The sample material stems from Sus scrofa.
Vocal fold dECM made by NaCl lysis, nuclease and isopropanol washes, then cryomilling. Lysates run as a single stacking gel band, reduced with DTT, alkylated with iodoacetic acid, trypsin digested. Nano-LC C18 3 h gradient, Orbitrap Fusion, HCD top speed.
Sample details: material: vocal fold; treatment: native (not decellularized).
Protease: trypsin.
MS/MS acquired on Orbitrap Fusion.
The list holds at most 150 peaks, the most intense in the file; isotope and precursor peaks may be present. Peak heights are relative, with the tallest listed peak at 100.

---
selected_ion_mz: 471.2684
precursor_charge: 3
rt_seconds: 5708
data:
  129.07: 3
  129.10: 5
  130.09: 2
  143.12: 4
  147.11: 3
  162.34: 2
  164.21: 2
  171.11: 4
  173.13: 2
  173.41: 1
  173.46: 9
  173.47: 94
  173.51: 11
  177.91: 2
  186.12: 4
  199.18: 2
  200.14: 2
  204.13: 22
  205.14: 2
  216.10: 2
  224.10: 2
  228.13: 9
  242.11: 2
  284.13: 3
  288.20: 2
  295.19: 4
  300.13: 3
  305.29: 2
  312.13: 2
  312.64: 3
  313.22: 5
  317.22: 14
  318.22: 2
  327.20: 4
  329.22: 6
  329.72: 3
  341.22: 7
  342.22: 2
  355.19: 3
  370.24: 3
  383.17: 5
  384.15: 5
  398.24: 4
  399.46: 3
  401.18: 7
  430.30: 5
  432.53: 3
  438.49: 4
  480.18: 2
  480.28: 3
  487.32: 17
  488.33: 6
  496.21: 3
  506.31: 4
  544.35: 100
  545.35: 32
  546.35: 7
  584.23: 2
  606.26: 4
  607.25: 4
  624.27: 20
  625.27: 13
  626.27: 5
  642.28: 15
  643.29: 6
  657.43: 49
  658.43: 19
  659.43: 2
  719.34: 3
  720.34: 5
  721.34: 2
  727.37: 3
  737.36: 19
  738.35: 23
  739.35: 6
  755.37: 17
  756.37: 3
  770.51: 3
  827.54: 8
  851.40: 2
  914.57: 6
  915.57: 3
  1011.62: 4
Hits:
- AGGNTPSGLLGGLLGK [confident]
Monoisotopic mass: 1410.7831 Da
Explained intensity: 72%
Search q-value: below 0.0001
Protein: BPI fold-containing family A member 1 (BPIFA1, Q5XW65)
Identified fragments: 147.11 y1 +K; 204.13 y2 +G; 317.22 y3 +L; 430.30 y4 +L; 487.32 y5 +G; 544.35 y6 +G; 657.43 y7 +L; 329.22 y7^2; 770.51 y8 +L; 827.54 y9 +G; 914.57 y10 +S; 1011.62 y11 +P; 506.31 y11^2; 129.07 b2 +AG; 300.13 b4 +GN; 401.18 b5 +T; 642.28 b8 +PSG; 755.37 b9 +L; 129.10 y1-18; 130.09 y1-17; 186.12 y2-18; 383.17 b5-18; 384.15 b5-17; 624.27 b8-18; 625.27 b8-17; 737.36 b9-18; 738.35 b9-17; 727.37 a9; 143.12 GL-28 internal; 171.11 GL internal; 216.10 NT internal; 224.10 PSG-18 internal; 228.13 LGG internal; 242.11 PSG internal; 341.22 GLLG internal; 205.14 y2 M+1; 318.22 y3 M+1; 329.72 y7^2 M+1; 342.22 GLLG internal M+1; 488.33 y5 M+1; 545.35 y6 M+1; 546.35 y6 M+2; 626.27 b8-17 M+1; 643.29 b8 M+1; 658.43 y7 M+1; 659.43 y7 M+2; 739.35 b9-17 M+1; 756.37 b9 M+1; 915.57 y10 M+1